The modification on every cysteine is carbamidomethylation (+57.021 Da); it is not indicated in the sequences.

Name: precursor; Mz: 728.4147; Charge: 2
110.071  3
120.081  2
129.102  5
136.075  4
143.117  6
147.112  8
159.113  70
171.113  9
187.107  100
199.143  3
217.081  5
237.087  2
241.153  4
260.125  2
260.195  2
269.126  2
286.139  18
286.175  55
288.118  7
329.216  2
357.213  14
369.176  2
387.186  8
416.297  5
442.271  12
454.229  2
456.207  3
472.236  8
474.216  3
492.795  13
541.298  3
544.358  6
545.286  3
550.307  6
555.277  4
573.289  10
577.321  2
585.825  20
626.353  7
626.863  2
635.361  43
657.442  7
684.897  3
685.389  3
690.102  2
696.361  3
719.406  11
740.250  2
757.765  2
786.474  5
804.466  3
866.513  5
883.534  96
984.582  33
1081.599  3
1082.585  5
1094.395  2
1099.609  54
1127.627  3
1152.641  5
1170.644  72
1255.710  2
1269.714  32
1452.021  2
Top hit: SVVADTPELQRIK [99%]
PTMs: none; Mass error: +3.8 ppm; Intensity explained: 93%; Bonds covered: 11 of 12; Species: Homo sapiens
Assigned peaks: 129.102 is y_1-H2O; 143.117 is internal-VA-CO; 147.112 is y_1; 159.113 is a_2; 171.113 is internal-VA; 187.107 is b_2; 199.143 is internal-VV; 217.081 is internal-DT; 260.195 is y_2; 286.139 is internal-VAD; 286.175 is b_3; 288.118 is internal-ADT; 329.216 is a_4; 357.213 is b_4; 387.186 is internal-VADT; 416.297 is y_3; 442.271 is y_7(2+); 454.229 is b_5-H2O; 472.236 is b_5; 492.795 is y_8(2+); 541.298 is y_9-H2O(2+); 544.358 is y_4; 550.307 is y_9(2+); 555.277 is b_6-H2O; 573.289 is b_6; 585.825 is y_10(2+); 626.353 is y_11-H2O(2+); 635.361 is y_11(2+); 657.442 is y_5; 684.897 is y_12(2+); 719.406 is prec-H2O(2+); 866.513 is y_7-NH3; 883.534 is y_7; 984.582 is y_8; 1081.599 is y_9-H2O; 1082.585 is y_9-NH3; 1099.609 is y_9; 1152.641 is y_10-H2O; 1170.644 is y_10; 1269.714 is y_11

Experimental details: Sample organism: Homo sapiens. For these spectra the fragmentation method was HCD.